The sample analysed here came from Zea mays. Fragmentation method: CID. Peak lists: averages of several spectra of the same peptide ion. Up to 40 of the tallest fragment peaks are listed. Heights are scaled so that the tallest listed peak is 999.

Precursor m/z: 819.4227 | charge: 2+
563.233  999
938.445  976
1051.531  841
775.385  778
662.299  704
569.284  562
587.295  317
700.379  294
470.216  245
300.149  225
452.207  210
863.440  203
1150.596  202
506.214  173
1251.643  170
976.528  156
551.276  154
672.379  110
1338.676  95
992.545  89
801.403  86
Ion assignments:
300.149 → b3
470.216 → b5-18
506.214 → y4
563.233 → y5
569.284 → b6-18
587.295 → b6
662.299 → y6
672.379 → a7
700.379 → b7
775.385 → y7
863.440 → b8
938.445 → y8
976.528 → b9
1051.531 → y9
1150.596 → y10
1251.643 → y11
1338.676 → y12
Peptide candidates:
1. DLASTVLYLVGDESR [0.99]
Calculated monoisotopic mass: 1636.8308 Da | Backbone bonds with an ion: 9 of 14 | Residues the ladder does not order: D1-A3, D12-R15